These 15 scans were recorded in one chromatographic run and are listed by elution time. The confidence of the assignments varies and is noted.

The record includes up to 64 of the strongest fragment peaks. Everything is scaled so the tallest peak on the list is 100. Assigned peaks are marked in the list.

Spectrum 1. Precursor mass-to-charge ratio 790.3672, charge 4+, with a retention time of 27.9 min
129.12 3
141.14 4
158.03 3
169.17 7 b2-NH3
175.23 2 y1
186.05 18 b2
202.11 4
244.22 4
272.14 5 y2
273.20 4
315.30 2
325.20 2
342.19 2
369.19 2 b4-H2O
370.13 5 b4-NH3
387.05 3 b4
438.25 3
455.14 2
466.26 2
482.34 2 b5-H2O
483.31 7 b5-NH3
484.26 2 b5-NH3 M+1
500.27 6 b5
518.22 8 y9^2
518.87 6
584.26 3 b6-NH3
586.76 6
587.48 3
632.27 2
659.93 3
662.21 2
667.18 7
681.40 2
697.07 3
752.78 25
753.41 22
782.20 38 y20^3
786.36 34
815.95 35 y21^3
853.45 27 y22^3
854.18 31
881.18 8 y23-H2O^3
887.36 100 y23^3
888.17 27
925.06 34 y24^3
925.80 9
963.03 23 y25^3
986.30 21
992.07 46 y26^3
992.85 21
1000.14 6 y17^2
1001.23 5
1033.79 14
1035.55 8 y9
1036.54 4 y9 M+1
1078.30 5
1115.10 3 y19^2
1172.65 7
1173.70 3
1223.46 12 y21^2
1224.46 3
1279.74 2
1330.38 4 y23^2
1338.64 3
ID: ANSNLTLTDTEHENTETDHPSSLQNHPR (confidence 90%)
Molecular formula: C128H200N42O52
Theoretical neutral mass: 3157.4297 Da
Error: +3.2 ppm
Intensity explained: 58%
Precursor neutral mass: 3157.440 Da
Residues whose order the peaks leave open: A1-N2, T10-E11, H12-H19, P20-H26

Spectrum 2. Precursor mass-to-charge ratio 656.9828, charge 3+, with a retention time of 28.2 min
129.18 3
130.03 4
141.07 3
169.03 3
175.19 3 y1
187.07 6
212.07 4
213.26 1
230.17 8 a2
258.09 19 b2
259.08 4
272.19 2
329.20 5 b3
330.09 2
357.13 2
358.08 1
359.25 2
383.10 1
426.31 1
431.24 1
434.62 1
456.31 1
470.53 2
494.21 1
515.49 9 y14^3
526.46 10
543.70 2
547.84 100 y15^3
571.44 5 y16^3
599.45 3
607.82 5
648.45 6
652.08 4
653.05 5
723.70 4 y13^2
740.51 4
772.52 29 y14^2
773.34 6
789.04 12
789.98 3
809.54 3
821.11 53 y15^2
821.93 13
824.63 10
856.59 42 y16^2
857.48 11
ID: AWAPPASSM[+15.9949]ADRSPQPQR (confidence 90%)
Molecular formula: C83H129N27O27S
Theoretical neutral mass: 1967.9272 Da
Error: -0.3 ppm
Intensity explained: 66%
Precursor neutral mass: 1967.927 Da
Residues whose order the peaks leave open: A1-W2, A6-Q17

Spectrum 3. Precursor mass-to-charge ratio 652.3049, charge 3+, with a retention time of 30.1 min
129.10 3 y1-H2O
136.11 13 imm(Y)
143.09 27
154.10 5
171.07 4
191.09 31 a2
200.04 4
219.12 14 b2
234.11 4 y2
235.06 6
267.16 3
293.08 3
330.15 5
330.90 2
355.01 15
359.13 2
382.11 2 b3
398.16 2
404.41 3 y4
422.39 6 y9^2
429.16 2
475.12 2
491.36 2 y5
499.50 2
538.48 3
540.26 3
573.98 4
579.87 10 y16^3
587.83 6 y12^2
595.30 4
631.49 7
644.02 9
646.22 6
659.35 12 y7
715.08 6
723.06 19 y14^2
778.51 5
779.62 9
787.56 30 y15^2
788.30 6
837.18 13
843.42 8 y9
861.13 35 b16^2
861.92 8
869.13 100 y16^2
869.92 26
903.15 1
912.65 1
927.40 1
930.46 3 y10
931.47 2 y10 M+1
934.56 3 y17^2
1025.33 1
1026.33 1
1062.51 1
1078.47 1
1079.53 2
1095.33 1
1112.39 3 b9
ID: SMYENRPM[+15.9949]SPSPASGLSK (confidence 90%); SM[+15.9949]YENRPMSPSPASGLSK (confidence 10%)
Positional isomers that this scan does not fully resolve.
Molecular formula: C81H131N23O29S2
Theoretical neutral mass: 1953.8924 Da
Error: +0.2 ppm
Intensity explained: 60%
Precursor neutral mass: 1953.893 Da
Residues whose order the peaks leave open: N5-R6, P7-M8, P10-S11, P12-A13, G15-L16, S17-K18

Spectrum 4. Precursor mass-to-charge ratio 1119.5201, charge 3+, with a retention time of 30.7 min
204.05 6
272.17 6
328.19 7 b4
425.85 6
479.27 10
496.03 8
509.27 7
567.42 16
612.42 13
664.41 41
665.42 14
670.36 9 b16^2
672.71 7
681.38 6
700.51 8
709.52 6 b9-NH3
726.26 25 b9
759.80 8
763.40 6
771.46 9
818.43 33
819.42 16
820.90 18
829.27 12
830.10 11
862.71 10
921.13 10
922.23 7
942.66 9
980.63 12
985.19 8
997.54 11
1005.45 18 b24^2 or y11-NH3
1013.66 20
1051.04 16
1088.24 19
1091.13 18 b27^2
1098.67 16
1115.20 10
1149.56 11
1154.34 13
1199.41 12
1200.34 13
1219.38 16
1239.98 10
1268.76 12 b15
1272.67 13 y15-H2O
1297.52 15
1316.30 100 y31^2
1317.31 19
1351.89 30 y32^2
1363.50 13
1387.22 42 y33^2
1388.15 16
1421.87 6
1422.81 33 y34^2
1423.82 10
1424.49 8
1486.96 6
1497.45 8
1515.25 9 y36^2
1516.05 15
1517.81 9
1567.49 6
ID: AANANAAAAPSTASVAAPDSDAGGGGGPGTRGSGSGSASR (confidence 60%)
Precursor neutral mass: 3355.538 Da

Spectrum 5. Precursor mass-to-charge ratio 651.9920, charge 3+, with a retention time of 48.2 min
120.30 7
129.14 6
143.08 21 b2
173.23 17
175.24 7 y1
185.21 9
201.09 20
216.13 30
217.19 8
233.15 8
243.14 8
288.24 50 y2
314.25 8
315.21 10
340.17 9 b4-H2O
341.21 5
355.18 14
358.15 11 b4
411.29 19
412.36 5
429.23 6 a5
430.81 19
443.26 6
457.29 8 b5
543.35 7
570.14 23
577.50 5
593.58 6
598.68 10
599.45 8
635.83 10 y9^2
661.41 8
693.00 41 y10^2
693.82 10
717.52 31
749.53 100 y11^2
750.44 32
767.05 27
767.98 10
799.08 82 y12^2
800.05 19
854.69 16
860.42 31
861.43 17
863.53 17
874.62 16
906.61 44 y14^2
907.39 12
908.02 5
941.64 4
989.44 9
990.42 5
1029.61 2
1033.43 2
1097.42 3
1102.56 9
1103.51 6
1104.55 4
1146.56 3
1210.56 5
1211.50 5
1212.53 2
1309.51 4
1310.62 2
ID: AASQVLNSM[+15.9949]WQYRDLR (confidence 99%)
Molecular formula: C84H132N26O26S
Theoretical neutral mass: 1952.9527 Da
Error: +0.8 ppm
Intensity explained: 40%
Precursor neutral mass: 1952.954 Da
Residues whose order the peaks leave open: S3-Q4, S8-D14

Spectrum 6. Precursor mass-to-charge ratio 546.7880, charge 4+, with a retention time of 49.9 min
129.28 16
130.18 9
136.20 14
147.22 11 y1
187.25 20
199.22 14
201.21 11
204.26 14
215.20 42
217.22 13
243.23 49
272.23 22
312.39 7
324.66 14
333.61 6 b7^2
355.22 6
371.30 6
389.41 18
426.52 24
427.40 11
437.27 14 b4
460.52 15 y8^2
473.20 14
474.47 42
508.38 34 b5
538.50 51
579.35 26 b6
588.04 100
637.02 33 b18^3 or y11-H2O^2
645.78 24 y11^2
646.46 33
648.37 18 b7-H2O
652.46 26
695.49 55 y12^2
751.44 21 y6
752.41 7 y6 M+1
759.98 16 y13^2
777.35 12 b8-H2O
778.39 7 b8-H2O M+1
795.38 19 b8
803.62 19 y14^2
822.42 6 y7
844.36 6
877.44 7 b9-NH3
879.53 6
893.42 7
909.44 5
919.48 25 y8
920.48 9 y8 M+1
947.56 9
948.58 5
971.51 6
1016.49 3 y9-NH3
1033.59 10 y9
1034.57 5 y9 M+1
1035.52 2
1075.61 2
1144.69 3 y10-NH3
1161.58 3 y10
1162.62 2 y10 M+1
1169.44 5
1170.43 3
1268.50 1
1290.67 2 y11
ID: HVSIAASEVEQNPASFLKEK (confidence 98%)
Molecular formula: C96H154N26O32
Theoretical neutral mass: 2183.1222 Da
Error: +0.3 ppm
Intensity explained: 40%
Precursor neutral mass: 2183.123 Da
Residues whose order the peaks leave open: H1-I4, S15-E19

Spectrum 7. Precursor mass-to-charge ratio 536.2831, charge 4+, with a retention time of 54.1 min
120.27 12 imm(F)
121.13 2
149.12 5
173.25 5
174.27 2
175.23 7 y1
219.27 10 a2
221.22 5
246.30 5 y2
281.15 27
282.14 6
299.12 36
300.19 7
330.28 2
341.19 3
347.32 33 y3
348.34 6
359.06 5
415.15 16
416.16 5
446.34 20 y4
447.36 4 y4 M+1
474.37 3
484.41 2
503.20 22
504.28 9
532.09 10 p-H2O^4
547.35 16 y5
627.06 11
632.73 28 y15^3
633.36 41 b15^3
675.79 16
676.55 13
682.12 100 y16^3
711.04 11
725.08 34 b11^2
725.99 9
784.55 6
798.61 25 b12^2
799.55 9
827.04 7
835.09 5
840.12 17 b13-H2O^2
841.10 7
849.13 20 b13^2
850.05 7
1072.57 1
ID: VFNREEQERFIFTVTAR (confidence 90%)
Molecular formula: C96H148N28O28
Theoretical neutral mass: 2141.1018 Da
Error: +0.7 ppm
Intensity explained: 59%
Precursor neutral mass: 2141.103 Da
Residues whose order the peaks leave open: N3-I11

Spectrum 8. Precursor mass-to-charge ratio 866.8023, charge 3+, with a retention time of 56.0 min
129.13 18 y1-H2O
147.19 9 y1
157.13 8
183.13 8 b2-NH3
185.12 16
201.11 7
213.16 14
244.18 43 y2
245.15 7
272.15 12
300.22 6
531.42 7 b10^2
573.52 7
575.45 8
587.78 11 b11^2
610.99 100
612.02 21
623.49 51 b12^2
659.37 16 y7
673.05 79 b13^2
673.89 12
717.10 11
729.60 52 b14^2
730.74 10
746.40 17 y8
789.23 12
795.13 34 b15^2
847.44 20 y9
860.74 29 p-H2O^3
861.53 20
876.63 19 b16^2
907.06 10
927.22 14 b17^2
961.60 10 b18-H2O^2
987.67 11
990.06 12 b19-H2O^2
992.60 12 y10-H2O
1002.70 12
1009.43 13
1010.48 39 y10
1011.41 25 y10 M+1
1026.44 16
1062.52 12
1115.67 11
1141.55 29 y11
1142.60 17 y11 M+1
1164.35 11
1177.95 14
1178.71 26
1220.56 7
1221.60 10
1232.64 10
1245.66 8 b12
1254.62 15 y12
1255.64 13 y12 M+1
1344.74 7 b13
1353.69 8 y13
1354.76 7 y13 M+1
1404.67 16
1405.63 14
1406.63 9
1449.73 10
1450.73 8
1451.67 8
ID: KAHSKPLPSDIAVIMYTSGSTGIPK (confidence 90%)
Molecular formula: C116H192N30O35S
Theoretical neutral mass: 2597.3887 Da
Error: -1.4 ppm
Intensity explained: 56%
Precursor neutral mass: 2597.385 Da
Residues whose order the peaks leave open: K1-D10, G19-I23

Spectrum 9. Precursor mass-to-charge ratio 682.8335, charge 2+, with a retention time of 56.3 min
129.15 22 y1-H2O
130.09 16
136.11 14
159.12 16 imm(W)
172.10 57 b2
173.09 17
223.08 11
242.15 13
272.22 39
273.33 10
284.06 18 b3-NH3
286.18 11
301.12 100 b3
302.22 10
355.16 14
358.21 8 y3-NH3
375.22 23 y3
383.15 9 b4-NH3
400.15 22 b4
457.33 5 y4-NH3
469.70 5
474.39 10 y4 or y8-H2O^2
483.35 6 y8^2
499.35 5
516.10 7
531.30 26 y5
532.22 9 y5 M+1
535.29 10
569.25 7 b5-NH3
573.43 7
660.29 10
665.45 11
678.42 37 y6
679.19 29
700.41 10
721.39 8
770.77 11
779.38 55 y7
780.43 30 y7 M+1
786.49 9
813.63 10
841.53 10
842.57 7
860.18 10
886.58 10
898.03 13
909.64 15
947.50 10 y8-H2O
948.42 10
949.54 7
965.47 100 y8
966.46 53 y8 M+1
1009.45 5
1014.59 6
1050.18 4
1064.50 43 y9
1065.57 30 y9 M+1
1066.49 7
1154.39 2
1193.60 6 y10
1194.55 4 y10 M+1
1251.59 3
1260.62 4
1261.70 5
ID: NGEVWTFGVNNK (confidence 99%)
Molecular formula: C61H89N17O19
Theoretical neutral mass: 1363.6521 Da
Error: +0.3 ppm
Intensity explained: 63%
Precursor neutral mass: 1363.652 Da
Residues whose order the peaks leave open: N1-G2, G8-V9, N10-K12

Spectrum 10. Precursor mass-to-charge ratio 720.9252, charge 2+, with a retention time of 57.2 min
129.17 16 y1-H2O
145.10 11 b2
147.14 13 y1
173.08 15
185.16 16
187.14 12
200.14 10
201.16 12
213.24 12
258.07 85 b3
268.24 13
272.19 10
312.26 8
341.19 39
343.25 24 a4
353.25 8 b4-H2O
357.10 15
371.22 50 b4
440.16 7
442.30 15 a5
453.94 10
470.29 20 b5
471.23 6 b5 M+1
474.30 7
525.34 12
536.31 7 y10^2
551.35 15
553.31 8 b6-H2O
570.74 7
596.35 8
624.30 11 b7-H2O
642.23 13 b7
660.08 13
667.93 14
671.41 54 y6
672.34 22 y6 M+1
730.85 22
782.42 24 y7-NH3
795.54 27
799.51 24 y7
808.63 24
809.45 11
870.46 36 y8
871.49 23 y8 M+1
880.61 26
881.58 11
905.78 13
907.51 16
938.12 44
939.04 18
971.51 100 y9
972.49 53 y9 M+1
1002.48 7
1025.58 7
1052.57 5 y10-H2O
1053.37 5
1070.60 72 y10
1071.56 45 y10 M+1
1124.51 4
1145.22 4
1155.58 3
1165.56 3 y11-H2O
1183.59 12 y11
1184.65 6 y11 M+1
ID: SGLIVTAQPLNTVK (confidence 99%)
Molecular formula: C64H113N17O20
Theoretical neutral mass: 1439.8348 Da
Error: +0.7 ppm
Intensity explained: 61%
Precursor neutral mass: 1439.836 Da
Residues whose order the peaks leave open: S1-G2, P9-V13

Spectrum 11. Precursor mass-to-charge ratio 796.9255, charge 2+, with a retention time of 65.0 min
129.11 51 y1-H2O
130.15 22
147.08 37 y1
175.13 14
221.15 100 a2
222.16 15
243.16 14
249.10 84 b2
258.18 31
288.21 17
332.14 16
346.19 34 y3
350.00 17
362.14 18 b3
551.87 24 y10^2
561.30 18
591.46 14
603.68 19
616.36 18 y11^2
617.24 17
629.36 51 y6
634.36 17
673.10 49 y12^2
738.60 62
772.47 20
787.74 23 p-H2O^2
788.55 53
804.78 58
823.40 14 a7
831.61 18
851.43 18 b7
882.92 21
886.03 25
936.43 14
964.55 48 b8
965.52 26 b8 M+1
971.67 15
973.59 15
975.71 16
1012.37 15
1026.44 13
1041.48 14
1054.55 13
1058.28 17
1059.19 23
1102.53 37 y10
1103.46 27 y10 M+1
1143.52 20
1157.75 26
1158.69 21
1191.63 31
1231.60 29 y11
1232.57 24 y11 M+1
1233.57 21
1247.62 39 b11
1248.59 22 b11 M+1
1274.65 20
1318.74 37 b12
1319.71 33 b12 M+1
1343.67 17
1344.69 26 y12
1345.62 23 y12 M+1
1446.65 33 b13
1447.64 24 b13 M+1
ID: TFLEGFRLPGEAQK (confidence 99%)
Molecular formula: C73H113N19O21
Theoretical neutral mass: 1591.8358 Da
Error: +0.4 ppm
Intensity explained: 54%
Precursor neutral mass: 1591.836 Da
Residues whose order the peaks leave open: T1-F2, G5-R7, P9-E11

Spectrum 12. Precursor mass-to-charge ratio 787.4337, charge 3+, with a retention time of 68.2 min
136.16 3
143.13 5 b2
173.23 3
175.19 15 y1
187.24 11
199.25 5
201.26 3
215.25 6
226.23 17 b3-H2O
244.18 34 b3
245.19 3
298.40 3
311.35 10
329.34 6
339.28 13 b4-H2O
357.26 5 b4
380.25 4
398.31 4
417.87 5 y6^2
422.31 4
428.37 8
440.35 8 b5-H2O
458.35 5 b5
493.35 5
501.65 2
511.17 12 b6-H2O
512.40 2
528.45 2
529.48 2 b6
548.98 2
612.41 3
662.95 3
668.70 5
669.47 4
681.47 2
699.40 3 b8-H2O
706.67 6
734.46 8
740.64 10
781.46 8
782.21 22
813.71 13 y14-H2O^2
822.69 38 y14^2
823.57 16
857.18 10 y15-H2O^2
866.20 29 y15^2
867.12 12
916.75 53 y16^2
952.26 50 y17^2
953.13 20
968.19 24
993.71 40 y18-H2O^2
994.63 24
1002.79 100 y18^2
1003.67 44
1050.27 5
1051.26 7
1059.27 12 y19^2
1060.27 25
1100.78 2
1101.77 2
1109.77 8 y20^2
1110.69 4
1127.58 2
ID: AATITATSPGALWGLDRVTFRR (confidence 90%)
Molecular formula: C105H170N32O30
Theoretical neutral mass: 2359.2761 Da
Error: +1.4 ppm
Intensity explained: 58%
Precursor neutral mass: 2359.279 Da
Residues whose order the peaks leave open: P9-D16, R17-R21

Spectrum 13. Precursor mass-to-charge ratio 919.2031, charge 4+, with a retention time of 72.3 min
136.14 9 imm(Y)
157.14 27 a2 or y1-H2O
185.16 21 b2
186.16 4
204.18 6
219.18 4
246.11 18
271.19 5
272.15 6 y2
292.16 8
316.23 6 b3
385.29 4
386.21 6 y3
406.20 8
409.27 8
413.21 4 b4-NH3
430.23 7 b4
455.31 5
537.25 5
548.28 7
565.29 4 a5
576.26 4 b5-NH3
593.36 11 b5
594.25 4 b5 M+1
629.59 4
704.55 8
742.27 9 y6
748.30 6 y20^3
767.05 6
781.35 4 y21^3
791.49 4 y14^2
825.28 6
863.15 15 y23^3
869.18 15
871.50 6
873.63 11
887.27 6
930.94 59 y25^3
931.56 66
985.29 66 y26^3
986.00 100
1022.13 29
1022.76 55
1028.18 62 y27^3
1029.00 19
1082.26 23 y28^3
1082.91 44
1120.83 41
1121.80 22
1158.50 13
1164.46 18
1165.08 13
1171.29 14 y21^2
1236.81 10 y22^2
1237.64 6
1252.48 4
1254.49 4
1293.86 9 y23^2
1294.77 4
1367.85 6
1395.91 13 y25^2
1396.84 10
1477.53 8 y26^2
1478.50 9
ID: AIMNYQYGFNMVMSHPHAVNEIALSLNNKNPR (confidence 99%)
Molecular formula: C161H249N47O46S3
Theoretical neutral mass: 3672.7752 Da
Error: +2.2 ppm
Intensity explained: 40%
Precursor neutral mass: 3672.783 Da
Residues whose order the peaks leave open: A1-I2, G8-F9, M13-A18, V19-L26, N27-K29, P31-R32

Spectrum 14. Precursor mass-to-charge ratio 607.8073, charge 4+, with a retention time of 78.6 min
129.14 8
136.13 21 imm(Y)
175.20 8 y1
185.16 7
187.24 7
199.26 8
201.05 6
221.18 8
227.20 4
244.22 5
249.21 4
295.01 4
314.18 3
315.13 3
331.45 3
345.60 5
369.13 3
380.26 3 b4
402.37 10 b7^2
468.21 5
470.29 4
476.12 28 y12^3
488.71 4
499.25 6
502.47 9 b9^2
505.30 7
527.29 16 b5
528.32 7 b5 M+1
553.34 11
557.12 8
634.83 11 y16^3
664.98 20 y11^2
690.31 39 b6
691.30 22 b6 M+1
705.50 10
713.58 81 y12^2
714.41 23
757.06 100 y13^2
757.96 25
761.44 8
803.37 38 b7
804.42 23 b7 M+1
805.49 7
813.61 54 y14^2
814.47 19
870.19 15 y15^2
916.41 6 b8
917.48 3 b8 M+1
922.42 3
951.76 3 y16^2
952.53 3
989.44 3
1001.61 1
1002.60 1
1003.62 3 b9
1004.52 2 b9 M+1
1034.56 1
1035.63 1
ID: HGQGFYLISPSEFERFSLSAR (confidence 90%)
Molecular formula: C111H162N30O32
Theoretical neutral mass: 2427.1971 Da
Error: +1.2 ppm
Intensity explained: 70%
Precursor neutral mass: 2427.200 Da
Residues whose order the peaks leave open: H1-G4, S11-A20

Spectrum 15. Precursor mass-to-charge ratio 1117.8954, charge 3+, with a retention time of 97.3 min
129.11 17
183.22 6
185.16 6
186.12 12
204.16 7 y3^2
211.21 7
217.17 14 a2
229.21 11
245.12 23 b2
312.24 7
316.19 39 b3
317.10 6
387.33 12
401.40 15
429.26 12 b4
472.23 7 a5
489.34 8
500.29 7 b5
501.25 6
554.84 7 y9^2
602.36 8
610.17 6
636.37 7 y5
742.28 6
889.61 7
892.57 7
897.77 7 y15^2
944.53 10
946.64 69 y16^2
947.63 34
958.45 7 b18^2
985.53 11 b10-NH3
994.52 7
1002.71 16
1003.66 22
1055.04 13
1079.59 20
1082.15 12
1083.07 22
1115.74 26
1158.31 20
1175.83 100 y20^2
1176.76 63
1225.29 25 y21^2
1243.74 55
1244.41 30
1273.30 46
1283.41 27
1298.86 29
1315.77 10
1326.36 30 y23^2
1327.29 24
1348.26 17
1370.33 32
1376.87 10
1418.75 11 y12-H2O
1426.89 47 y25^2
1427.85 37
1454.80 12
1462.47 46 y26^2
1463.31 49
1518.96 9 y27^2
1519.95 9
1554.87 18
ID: MLAIANSSDVPTFIPSRDSIQPLFDTQMTR (confidence 90%)
Molecular formula: C146H235N39O47S2
Theoretical neutral mass: 3350.6639 Da
Error: +0.1 ppm
Intensity explained: 37%
Precursor neutral mass: 3350.664 Da
Residues whose order the peaks leave open: M1-L2, N6-S7, S8-D9, P11-I14, S16-D18, S19-Q21, P22-D25, T26-Q27, M28-R30

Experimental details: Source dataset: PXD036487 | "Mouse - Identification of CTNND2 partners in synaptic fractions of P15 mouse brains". The sample was obtained from Mus musculus. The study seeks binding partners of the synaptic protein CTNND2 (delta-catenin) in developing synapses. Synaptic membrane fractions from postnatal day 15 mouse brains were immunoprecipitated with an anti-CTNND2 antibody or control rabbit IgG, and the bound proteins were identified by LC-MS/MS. Digestion was done with trypsin. Instrument used: Orbitrap Fusion. Fragmentation used: HCD. Fragment tolerance: 0.5 m/z.